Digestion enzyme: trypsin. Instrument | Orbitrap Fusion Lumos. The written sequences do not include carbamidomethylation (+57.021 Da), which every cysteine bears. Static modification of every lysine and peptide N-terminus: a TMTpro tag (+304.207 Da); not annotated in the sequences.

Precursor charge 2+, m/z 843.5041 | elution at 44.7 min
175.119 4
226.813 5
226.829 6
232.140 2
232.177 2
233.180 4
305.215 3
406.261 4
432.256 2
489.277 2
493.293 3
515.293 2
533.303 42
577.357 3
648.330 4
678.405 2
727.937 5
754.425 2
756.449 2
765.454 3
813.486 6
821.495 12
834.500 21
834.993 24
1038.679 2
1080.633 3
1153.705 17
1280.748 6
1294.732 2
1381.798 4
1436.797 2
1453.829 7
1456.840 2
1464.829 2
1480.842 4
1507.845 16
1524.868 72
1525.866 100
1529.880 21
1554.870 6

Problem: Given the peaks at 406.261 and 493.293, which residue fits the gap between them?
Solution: The match is serine (S): gap 87.032, residue mass 87.032.

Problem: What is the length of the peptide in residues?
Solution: It has 10 residues.

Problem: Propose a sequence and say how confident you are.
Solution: TSLKDTTVGR
Estimated probability: 99%

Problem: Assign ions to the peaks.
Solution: y1 175.119, y2 232.140, y4 432.256, y5 533.303, y6 648.330, y7 1080.633, y9 1280.748, b1 406.261, b2 493.293, b4 1038.679, b5 1153.705, b5++ 577.357, b7++ 678.405, b8++ 727.937, b9++ 756.449, y5-H2O 515.293, prec-H2O++ 834.500, prec-NH3++ 834.993, tag ion 305.215

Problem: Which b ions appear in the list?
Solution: b1, b2, b4, b5, b7, b8 and b9.